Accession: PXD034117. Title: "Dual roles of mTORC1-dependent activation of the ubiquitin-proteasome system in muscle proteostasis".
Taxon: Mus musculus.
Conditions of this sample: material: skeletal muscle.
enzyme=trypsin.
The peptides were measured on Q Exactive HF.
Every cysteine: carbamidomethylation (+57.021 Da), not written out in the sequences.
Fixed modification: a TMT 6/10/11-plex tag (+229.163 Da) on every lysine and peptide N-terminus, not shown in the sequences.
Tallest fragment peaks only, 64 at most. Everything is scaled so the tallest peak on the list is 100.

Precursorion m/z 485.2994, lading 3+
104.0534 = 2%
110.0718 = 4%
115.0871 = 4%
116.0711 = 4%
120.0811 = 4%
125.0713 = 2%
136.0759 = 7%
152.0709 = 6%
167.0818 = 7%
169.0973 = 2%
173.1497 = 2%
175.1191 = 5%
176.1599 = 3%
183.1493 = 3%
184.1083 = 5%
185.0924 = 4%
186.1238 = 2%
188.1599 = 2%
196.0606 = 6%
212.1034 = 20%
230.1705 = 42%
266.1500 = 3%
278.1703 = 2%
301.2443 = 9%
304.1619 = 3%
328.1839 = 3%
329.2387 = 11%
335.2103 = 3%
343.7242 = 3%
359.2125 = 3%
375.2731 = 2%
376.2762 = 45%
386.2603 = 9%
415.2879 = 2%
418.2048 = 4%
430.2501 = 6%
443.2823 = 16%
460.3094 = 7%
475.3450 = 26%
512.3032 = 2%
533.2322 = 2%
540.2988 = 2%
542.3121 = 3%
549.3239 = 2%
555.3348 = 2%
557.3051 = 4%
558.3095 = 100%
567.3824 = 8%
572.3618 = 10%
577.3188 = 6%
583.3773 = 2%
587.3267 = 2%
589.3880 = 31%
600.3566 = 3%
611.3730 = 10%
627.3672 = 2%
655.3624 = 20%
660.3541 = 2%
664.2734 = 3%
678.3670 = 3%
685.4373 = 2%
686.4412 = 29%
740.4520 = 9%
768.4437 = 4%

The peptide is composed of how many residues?
Length: 10 residues.

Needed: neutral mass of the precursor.
Neutral mass: 1452.876 Da; formula: (m/z − 1.00728) × 3.

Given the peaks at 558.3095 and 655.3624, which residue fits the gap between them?
With a residue mass of 97.0528, proline (P) matches the gap of 97.0529.

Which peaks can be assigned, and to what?
m/z 184.1083: PN-CO internal
m/z 212.1034: PN internal
m/z 230.1705: whole tag
m/z 301.2443: a1
m/z 329.2387: b1
m/z 335.2103: y4-NH3 2+
m/z 343.7242: y4 2+
m/z 376.2762: y1
m/z 386.2603: b2
m/z 415.2879: a3
m/z 443.2823: b3
m/z 475.3450: y2
m/z 540.2988: b4-H2O
m/z 558.3095: b4
m/z 572.3618: y3-NH3
m/z 589.3880: y3
m/z 627.3672: a5
m/z 655.3624: b5
m/z 686.4412: y4
m/z 740.4520: a6
m/z 768.4437: b6

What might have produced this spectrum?
VGGDPIPNVK
How sure: very high

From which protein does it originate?
Titin (Ttn, A2ASS6), residues 9365 to 9374.